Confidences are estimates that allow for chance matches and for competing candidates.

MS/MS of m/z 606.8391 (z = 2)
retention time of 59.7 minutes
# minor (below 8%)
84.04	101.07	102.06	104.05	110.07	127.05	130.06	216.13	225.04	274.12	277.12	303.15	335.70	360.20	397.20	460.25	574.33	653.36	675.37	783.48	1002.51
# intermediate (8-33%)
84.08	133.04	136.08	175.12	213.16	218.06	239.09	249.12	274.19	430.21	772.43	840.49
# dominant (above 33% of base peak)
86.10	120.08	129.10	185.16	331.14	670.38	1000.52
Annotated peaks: imm(E-H2O) (84.04) | imm(L/I) (86.10) | imm(E) (102.06) | imm(C(cam)) (133.04) | y1 (175.12) | a2 (185.16) | b2 (213.16) | internal-C(cam)G (218.06) | internal-LC(cam) (274.12) | y2 (274.19) | internal-LC(cam)G (331.14) | y6²⁺ (335.70) | internal-PLGE (397.20) | b4 (430.21) | y4 (460.25) | y6-NH3 (653.36) | y6 (670.38) | y8 (840.49) | y9 (1000.52)
Possible sequences:
1. VLC(cam)GLPLGEVR, confident, 99%
Formula: C53H93N15O15S
Mass error: -4.9 ppm
Cleavages seen: 7 of 10
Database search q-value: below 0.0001
Neutral mass: 1211.664 Da

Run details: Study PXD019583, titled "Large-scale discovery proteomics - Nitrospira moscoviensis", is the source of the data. The sample under study is from Nitrospira moscoviensis. The sample: run type: fraction series; strain: M-1; genome: NZ_CP011801.1; material: cells; medium: NOB mineral salts medium with nitrite; setting: membrane bioreactor, steady state; extract: soluble protein fraction, high pH reversed-phase fractionated; fraction: high pH fraction 6. Enzymatic digestion was performed using trypsin. Instrument: Q Exactive.